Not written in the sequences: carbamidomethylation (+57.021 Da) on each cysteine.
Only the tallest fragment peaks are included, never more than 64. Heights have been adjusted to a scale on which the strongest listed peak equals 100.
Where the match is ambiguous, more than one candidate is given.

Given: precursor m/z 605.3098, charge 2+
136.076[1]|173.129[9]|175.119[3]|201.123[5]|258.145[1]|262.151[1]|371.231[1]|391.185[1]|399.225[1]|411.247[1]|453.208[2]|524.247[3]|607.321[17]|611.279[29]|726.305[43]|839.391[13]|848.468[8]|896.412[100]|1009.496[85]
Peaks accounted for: 175.119 y1, 453.208 y3, 524.247 y4, 611.279 y5, 726.305 y6, 839.391 y7, 896.412 y8, 1009.496 y9, 201.123 b2, 371.231 b4, 173.129 a2, 399.225 internal LGID, 136.076 imm Y
Peptide call: SILGIDSAYDR, probability 99%
Modifications: none
Calculated monoisotopic mass: 1208.6037 Da
Mass error: +1.1 ppm
Matched intensity: 91%
Bonds covered: 8 of 10
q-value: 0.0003
From protein: UDP-glucose:glycoprotein glucosyltransferase 1 (UGGT1, Q9NYU2)
Protein positions: 604-614
Neutral mass: 1208.605 Da
Cleavage: one end was not made by the enzyme

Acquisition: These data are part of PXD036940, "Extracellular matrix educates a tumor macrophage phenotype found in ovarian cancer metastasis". The sample comes from Homo sapiens. The study asks whether the tumor extracellular matrix directly educates tumor-associated macrophage phenotypes in ovarian cancer omental metastasis. Patient metastatic tissues were decellularized, and their ECM composition was profiled by ECM-focused proteomics; these profiles were grouped into ECM composition groups and related to disease score and immune cell counts. Monocytes were then cultured on the decellularized tissues. Conditions of this sample: clinical group: ovarian cancer metastasis; extract: ECM enrichment, urea solubilization, trypsin digest. For digestion, trypsin was used. The peptides were measured on Q Exactive.